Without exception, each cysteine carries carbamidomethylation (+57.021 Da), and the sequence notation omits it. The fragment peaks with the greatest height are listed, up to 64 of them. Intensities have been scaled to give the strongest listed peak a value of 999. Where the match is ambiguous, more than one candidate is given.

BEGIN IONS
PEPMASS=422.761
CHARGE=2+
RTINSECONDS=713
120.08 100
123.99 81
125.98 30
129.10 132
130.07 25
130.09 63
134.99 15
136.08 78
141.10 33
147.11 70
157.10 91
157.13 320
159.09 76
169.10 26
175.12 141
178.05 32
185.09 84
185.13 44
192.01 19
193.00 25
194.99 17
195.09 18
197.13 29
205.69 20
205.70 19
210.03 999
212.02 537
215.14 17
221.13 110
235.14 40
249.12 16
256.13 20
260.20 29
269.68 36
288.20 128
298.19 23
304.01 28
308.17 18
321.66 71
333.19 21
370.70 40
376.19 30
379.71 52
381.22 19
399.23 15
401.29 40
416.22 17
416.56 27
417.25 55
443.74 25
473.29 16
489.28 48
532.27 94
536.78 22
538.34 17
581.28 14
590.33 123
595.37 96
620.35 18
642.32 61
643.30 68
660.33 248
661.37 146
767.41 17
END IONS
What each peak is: y1 +K 147.11 | y2 +I 260.20 | y1-H2O 129.10 | y1-NH3 130.09
Proposed sequence: KIVEDIK (40%); alternatively anything else (60%)
Precursor neutral mass: 843.507 Da

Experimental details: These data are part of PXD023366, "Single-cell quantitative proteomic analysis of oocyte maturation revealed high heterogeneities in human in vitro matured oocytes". Sample origin: Homo sapiens. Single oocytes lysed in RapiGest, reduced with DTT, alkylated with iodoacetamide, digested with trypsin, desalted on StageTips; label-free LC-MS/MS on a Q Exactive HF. Conditions of this sample: material: oocyte (single cell); time: metaphase II; treatment: in vitro maturation. Protein digestion was performed with trypsin. MS/MS on Q Exactive HF, fragmentation by HCD.